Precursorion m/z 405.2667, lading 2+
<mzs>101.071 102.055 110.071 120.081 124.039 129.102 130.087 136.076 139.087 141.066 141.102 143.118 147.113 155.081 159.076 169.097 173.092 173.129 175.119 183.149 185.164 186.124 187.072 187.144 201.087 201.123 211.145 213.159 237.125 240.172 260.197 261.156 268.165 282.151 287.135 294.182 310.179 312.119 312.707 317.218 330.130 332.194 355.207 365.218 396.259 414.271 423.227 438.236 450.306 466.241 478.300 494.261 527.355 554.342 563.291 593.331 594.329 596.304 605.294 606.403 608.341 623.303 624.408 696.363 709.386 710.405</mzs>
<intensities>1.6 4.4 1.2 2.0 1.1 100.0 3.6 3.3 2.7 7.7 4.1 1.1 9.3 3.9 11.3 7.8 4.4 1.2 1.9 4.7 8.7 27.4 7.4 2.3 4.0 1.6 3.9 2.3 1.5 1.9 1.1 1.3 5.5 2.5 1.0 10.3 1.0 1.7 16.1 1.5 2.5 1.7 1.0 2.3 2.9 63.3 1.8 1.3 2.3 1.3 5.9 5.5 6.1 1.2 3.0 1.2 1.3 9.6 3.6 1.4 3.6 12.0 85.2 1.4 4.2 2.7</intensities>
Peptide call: GKPLPGIK (confidence 0.99)
Chemical formula: C38H68N10O9
Theoretical neutral mass: 808.5171 Da
Error: +2.2 ppm
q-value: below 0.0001
Protein match: Iron-sulfur cluster carrier protein (Celly_0881, F0RD26)
Observed mass: 808.519 Da
Order not shown by the fragments: G1-K2
Fragment matches: 129.102 [y1-H2O+], 130.087 [y1-NH3+], 147.113 [y1+], 155.081 [int. PG], 169.097 [b2-NH3+], 183.149 [int. PL-CO], 186.124 [b2+], 211.145 [int. PL], 260.197 [y2+], 268.165 [int. LPG], 312.707 [y6++], 317.218 [y3+], 365.218 [int. PLPG], 396.259 [b4+], 414.271 [y4+], 478.300 [int. PLPGI], 527.355 [y5+], 624.408 [y6+]

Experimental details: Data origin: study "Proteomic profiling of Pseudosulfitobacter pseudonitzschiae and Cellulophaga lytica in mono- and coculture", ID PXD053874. The study covers Cellulophaga lytica and Pseudosulfitobacter pseudonitzschiae. The sample: material: cells from agar colonies; medium: RMAR agar (1.2% agar). Protein cleavage by trypsin. The spectra come from Orbitrap Exploris 480, and fragmentation was by HCD.